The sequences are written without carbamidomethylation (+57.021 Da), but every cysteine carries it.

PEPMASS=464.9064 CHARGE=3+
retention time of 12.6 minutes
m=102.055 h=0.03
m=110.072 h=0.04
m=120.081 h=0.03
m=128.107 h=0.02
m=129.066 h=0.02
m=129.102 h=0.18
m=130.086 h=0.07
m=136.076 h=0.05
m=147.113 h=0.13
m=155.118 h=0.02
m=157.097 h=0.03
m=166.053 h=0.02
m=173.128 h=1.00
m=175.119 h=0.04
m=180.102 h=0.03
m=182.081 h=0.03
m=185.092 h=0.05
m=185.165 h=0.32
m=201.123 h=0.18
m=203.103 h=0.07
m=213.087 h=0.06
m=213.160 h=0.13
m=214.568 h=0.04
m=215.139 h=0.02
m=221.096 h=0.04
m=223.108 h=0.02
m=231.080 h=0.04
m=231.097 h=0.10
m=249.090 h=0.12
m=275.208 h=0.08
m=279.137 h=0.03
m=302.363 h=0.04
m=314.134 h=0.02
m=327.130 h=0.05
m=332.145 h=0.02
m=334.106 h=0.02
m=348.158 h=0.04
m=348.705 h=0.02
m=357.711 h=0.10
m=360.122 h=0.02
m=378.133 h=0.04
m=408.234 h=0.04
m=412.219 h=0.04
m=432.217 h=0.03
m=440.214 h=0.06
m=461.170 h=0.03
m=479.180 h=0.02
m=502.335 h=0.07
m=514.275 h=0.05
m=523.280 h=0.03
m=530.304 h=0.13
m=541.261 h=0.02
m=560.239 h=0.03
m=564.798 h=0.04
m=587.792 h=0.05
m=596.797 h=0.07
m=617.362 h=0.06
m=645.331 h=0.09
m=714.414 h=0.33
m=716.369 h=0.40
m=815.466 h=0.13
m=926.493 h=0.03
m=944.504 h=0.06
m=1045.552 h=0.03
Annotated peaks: y1 = 147.113, y2 = 275.208, y4 = 502.335, y5 = 617.362, y6 = 714.414, y6++ = 357.711, y7 = 815.466, y7++ = 408.234, y8 = 944.504, y9 = 1045.552, y9++ = 523.280, y10++ = 596.797, b2 = 201.123, b3 = 348.158, y1-H2O = 129.102, y1-NH3 = 130.086, y6-H2O++ = 348.705, y8-H2O = 926.493, y9-H2O++ = 514.275, y10-CH4SO++ = 564.798, y10-H2O++ = 587.792, b5-H2O = 560.239, a2 = 173.128, internal PD-CO = 185.092, internal TE-CO = 203.103, internal PD = 213.087, internal M[+15.9949]T-CO = 221.096, internal M[+15.9949]T-H2O = 231.080, internal TE = 231.097, internal M[+15.9949]T = 249.090, internal TPD = 314.134, internal PDN = 327.130, internal TET = 332.145, internal M[+15.9949]TE-H2O = 360.122, internal M[+15.9949]TE = 378.133, internal PDNI = 440.214, internal M[+15.9949]TET = 479.180, imm E = 102.055
Match: SLM[+15.9949]TETPDNIKK (99%)
Mods: oxidation on M3 | Calculated monoisotopic mass: 1391.6966 Da | Mass error: +0.5 ppm | Matched intensity: 68% | Bond coverage: 9 of 11 | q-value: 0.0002 | Measured neutral mass: 1391.697 Da | Specificity: one end was not made by the enzyme

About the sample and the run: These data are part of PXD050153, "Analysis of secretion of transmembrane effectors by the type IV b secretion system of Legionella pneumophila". Taxon: Legionella pneumophila. Digested with trypsin. Peptides were fragmented with HCD and the spectra were recorded on Q Exactive.